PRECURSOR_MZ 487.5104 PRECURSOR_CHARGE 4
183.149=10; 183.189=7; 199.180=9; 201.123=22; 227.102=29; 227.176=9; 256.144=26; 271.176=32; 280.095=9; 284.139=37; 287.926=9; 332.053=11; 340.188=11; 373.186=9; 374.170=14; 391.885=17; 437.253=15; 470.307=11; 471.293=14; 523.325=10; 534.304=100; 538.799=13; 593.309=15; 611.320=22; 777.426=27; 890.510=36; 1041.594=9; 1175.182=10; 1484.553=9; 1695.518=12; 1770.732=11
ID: KTFFSYPWIKDPYVR - 99%
Modified residues: none | Calculated monoisotopic mass: 1946.0091 Da | Precursor mass error: +1.8 ppm | Cleavages seen: 7 of 14 | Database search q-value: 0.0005
Fragment annotation: [(256.144, "internal PW-28"), (284.139, "internal PW"), (391.885, "y9^3+"), (437.253, "y3"), (534.304, "y4"), (538.799, "y8^2+"), (593.309, "b5-18"), (611.320, "b5"), (777.426, "y6"), (890.510, "y7")]

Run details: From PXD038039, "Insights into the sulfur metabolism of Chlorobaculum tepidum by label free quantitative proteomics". Organism: Chlorobaculum tepidum TLS. Protein cleavage by trypsin. For these spectra the fragmentation method was HCD.